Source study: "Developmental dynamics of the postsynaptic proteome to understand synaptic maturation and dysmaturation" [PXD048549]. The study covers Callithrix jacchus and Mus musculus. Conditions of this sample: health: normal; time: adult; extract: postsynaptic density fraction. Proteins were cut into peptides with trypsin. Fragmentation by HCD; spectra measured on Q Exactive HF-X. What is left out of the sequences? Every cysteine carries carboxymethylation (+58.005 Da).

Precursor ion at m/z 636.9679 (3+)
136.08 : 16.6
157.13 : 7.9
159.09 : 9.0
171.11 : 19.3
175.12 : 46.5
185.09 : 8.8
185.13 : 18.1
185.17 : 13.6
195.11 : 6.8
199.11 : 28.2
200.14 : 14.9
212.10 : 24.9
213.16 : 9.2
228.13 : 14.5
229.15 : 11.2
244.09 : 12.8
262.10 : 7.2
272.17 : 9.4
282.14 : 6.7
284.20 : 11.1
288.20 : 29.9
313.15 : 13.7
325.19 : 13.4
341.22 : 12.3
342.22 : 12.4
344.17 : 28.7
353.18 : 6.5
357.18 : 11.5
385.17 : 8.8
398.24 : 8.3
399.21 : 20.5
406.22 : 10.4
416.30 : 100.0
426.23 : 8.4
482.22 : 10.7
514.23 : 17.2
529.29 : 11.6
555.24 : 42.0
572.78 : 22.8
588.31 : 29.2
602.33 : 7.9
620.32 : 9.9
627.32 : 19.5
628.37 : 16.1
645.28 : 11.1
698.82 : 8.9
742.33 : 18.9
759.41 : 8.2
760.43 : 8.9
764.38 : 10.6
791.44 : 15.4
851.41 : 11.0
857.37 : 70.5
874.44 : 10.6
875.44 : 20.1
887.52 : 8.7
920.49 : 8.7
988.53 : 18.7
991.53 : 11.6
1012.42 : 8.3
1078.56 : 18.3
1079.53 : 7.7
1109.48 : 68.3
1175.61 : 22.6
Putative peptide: TPNLSSSLPCSHLDSHR (99%)
Modified residues: only the fixed ones | Formula: C78H125N25O29S | Theoretical neutral mass: 1907.8796 Da | Error: +1.2 ppm | Intensity explained: 34% | Measured neutral mass: 1907.882 Da | Order not shown by the fragments: T1-P2, S6-L8, S15-H16
Assigned peaks:
| m/z | ion |
|---|---|
| 1109.48 | y9 |
| 175.12 | y1 |
| 555.24 | y9²⁺ |
| 199.11 | b2 |
| 399.21 | y3 |
| 627.32 | y5 |
| 171.11 | a2 |
| 742.33 | y13²⁺ |
| 514.23 | y4 |
| 313.15 | b3 |
| 325.19 | internal PNL |
| 244.09 | internal SSS-H2O |
| 851.41 | y7 |
| 764.38 | y6 |
| 698.82 | y12²⁺ |
| 426.23 | b4 |
| 1012.42 | y8 |
| 398.24 | a4 |
| 262.10 | internal SSS |